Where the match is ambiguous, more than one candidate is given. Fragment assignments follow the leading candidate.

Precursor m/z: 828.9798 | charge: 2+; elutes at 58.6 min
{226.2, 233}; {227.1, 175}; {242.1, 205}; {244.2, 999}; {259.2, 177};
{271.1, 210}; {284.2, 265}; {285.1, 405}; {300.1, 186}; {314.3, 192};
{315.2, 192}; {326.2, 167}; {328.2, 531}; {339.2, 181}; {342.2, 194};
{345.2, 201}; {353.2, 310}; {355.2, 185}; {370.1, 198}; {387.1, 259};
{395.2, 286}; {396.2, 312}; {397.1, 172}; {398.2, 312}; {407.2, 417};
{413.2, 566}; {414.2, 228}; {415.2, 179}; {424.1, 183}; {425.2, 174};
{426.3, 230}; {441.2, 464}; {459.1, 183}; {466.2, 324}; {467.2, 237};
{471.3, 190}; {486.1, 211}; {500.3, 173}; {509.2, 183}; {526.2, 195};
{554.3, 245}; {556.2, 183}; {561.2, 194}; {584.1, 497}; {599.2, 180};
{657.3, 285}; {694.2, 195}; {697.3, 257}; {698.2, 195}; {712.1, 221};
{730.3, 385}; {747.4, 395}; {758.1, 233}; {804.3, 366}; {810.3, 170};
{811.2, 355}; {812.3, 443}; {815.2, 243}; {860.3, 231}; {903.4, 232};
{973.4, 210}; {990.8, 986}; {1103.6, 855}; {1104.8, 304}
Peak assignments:
y2 244.2
y3 407.2
y5 657.3
y6 804.3
y7 903.4
y9 1103.6
y13++ 758.1
b3 271.1
b4 328.2
b5 441.2
b6 554.3
y2-H2O 226.2
y8-NH3 973.4
b5-NH3 424.1
a4 300.1
a5 413.2
y9 M+1 1104.8
Match: AAQGLLLSVFHLYPK (very strong)
Formula: C80H125N19O19; Theoretical neutral mass: 1655.9399 Da; Precursor mass error: +3.1 ppm; Protein match: UPF0157 protein YqkA (yqkA, P54564); Neutral mass: 1655.945 Da

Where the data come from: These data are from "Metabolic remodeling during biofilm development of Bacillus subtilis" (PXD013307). The sample originates from Bacillus subtilis subsp. subtilis NCIB 3610 = ATCC 6051 = DSM 10. Experimental condition: strain: NCIB 3610; material: pellicle biofilm cells; time: 28 h. Digestion: trypsin. MS2 fragmentation method: HCD. Fragment tolerance: 0.5 m/z.